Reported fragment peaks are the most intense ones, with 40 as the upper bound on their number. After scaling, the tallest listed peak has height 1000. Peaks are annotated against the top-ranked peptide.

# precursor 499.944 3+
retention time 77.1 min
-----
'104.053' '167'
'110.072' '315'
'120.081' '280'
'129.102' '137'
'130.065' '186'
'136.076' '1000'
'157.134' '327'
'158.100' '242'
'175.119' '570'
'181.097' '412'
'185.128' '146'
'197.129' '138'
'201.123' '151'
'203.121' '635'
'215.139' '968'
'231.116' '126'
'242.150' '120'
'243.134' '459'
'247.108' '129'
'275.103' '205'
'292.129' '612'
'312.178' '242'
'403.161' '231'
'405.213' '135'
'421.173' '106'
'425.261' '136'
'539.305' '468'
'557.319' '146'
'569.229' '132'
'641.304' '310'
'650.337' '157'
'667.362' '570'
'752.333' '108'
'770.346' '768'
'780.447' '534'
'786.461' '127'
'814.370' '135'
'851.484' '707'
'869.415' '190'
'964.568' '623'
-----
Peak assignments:
m/z 175.12: y1+ +R
m/z 312.18: y2+ +H
m/z 425.26: y3+ +L
m/z 539.31: y4+ +N
m/z 667.36: y5+ +Q
m/z 780.45: y6+ +L
m/z 851.48: y7+ +A
m/z 964.57: y8+ +L
m/z 243.13: b2+ +LE
m/z 650.34: y5-NH3+
m/z 215.14: a2+
m/z 157.13: int LA-CO
m/z 185.13: int LA
m/z 242.15: int QL
m/z 292.13: int YQ
m/z 403.16: int EYQ-H2O
m/z 405.21: int YQL
m/z 421.17: int EYQ
m/z 110.07: imm(H)
m/z 136.08: imm(Y)
Proposed sequence: LEYQLALQNLHR
Confidence: 99%
Modifications: none; Molecular formula: C67H108N20O19; Matched intensity: 64%; Bonds covered: 9 of 11; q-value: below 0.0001; Protein match: ATP synthase subunit b (atp5pb, A0A8C4I1W6); Observed mass: 1496.810 Da; Residues the ladder does not order: L1-E2, Y3-Q4

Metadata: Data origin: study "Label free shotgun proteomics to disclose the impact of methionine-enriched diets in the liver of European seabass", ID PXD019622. Sample organism: Dicentrarchus labrax. Sample details: material: liver; time: 85 days of feeding. The digestion used trypsin. Mass spectrometer: Q Exactive.